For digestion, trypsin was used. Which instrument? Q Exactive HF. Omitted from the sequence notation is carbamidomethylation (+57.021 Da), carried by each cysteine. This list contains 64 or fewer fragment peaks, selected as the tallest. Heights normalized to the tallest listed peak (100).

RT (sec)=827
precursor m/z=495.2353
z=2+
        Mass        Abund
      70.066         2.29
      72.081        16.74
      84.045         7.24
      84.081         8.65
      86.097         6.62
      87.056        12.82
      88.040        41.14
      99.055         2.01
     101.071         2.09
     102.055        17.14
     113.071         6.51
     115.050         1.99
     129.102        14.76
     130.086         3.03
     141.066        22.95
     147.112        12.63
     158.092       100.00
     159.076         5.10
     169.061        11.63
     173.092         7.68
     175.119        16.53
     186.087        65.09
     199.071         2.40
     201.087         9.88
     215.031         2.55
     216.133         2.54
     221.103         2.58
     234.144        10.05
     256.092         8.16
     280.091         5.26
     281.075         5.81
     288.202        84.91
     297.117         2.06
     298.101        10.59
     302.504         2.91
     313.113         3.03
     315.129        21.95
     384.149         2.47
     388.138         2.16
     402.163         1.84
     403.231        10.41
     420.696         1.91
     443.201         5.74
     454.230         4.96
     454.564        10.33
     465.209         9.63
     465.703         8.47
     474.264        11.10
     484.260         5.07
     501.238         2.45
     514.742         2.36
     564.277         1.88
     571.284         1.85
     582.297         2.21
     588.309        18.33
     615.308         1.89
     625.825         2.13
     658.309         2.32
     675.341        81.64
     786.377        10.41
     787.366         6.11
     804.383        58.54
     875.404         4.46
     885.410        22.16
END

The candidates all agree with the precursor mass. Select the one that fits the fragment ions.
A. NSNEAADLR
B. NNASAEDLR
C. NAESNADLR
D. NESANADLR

C fits best. The b and y ions that match come to 5 for A, 4 for B, 10 for C and 7 for D.

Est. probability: 99%
Assigned peaks:
- a2, 158.092
- y2, 288.202
- y6, 675.341
- b2, 186.087
- y7, 804.383
- imm D, 88.040
- b3, 315.129
- y5, 588.309
- imm E, 102.055
- y1, 175.119
- a1, 87.056
- b2-NH3, 169.061
- y4, 474.264
- b3-NH3, 298.101
- y3, 403.231
- y7-H2O, 786.377
- int. AE, 201.087
- int. AE-CO, 173.092
- imm E-H2O, 84.045
- imm L/I, 86.097
- b4-H2O, 384.149
- y6-NH3, 658.309
- b3-H2O, 297.117
- y5-NH3, 571.284
- b4, 402.163